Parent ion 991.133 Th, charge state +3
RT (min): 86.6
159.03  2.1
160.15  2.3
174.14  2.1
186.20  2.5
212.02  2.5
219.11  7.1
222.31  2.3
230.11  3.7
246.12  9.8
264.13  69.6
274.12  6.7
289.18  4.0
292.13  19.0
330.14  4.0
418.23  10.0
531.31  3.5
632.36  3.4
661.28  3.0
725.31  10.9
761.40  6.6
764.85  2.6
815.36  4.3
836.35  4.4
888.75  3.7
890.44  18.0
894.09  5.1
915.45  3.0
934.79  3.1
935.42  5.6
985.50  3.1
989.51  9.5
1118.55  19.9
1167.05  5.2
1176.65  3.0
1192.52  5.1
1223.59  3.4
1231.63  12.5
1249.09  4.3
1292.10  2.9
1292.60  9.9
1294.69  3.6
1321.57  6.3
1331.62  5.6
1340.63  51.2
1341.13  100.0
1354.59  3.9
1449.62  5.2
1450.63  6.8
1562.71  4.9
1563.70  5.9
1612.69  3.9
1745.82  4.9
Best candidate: (cam)-SFPSYYTSHVQEEQIEVEETIEAAK
Chance of being right: 65%
Runners-up: something else (35%)
Measured neutral mass: 2970.377 Da
Explained peaks:
- 264.13: a(2)
- 274.12: b(2)-H2O
- 289.18: y(3)
- 292.13: b(2)
- 418.23: y(4)
- 531.31: y(5)
- 632.36: y(6)
- 761.40: y(7)
- 890.44: y(8)
- 894.09: y(23)³⁺
- 989.51: y(9)
- 1118.55: y(10)
- 1167.05: y(20)²⁺
- 1231.63: y(11)
- 1292.10: y(22)²⁺
- 1331.62: y(23)-H2O²⁺
- 1340.63: y(23)²⁺
- 1341.13: y(23)²⁺+i
- 1354.59: b(11)
- 1612.69: b(13)
- 1745.82: y(15)

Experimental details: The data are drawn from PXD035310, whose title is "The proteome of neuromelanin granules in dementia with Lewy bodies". The material is from Homo sapiens. For digestion, trypsin was used. Mass spectrometer Orbitrap Fusion Lumos, fragmentation HCD.